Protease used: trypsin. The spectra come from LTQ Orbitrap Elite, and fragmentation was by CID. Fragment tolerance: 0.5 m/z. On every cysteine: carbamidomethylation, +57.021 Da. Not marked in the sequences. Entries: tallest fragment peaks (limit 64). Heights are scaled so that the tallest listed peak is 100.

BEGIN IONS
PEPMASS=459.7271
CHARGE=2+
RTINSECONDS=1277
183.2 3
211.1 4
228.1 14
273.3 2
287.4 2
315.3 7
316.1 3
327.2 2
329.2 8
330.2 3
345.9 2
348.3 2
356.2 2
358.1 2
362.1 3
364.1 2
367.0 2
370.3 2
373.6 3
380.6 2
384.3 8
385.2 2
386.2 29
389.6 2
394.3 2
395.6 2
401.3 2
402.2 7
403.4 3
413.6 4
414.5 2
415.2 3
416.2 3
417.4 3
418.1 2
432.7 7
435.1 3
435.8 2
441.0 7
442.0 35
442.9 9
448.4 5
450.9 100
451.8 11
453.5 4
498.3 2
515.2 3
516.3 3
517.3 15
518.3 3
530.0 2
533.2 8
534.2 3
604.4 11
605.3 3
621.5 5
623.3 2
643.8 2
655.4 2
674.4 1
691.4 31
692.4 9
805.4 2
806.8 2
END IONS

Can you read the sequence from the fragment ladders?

For the precursor at m/z 459.7271 in charge state 2+, the neutral mass is 917.440 Da.

y series from the C-terminal end, starting value H2O + H+ (19.018):
y ion 329.2: +310.2 = a gap (could be F + Y, or M(+15.99) + Y, in either order)
y ion 386.2: +57.0 = G
y ion 517.3: +131.1 = M
y ion 604.4: +87.1 = S
y ion 691.4: +87.0 = S
y ion 805.4: +114.0 = N
The gap from the last y ion to the whole peptide (MH+) is 113.0, which corresponds to L/I

The b series is read from the N-terminus and starts from a proton (1.007):
b2 228.1: +227.1 = a gap (could be A + R, or K/Q + V, or L/I + N, in either order)
b3 315.3: +87.2 = S
b4 402.2: +86.9 = S
b5 533.2: +131.0 = M

From these steps alone: LNSSMG[310.2]. L is written for L/I.

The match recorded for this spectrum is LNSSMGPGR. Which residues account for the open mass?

310.2 = PGR (calculated 310.175)
The whole peptide comes to 917.439 Da, against 917.440 measured.

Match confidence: near certain
Interpreted peaks: [(450.9, "prec-H2O++"), (691.4, "y7+"), (386.2, "y4+"), (517.3, "y5+"), (228.1, "b2+"), (604.4, "y6+"), (692.4, "y7+ isotope"), (533.2, "b5+"), (384.3, "b4-H2O+"), (329.2, "y3+"), (315.3, "b3+"), (402.2, "b4+"), (211.1, "b2-NH3+"), (518.3, "y5+ isotope"), (516.3, "b5-NH3+"), (605.3, "y6+ isotope"), (515.2, "b5-H2O+"), (534.2, "b5+ isotope"), (805.4, "y8+")]